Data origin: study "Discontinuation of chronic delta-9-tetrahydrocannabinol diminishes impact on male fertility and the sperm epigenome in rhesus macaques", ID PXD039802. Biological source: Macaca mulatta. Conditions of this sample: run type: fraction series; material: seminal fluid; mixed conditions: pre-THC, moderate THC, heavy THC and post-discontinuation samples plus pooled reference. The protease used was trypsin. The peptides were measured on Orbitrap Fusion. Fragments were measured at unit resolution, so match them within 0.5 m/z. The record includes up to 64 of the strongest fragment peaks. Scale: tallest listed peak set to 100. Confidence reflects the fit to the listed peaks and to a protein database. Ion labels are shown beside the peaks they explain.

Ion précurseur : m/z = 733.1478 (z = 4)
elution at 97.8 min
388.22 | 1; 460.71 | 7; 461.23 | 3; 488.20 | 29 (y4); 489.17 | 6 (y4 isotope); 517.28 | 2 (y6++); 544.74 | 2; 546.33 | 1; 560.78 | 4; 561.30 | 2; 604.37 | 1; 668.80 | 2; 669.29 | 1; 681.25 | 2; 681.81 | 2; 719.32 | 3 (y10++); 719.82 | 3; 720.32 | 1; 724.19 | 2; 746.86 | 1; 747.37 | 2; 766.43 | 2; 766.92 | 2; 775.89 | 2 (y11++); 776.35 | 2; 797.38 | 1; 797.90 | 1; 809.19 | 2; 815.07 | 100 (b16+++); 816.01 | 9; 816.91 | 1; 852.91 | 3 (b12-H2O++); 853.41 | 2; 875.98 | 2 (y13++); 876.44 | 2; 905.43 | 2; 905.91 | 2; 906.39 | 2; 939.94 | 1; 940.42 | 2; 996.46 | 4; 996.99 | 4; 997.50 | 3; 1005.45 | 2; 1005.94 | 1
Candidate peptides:
1) [TMTpro]-NVLDC[Carbamidomethyl]C[Carbamidomethyl]ISLLTESSLK[TMTpro]PTDR (99%)
PTMs: a TMTpro tag on the N-terminus, carbamidomethylation on C5, carbamidomethylation on C6 and a TMTpro tag on K16; Formula: C112[13C]14H215N29[15N]4O41S2; Mass error: +2.6 ppm; Intensity explained: 64%; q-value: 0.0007; Precursor neutral mass: 2928.562 Da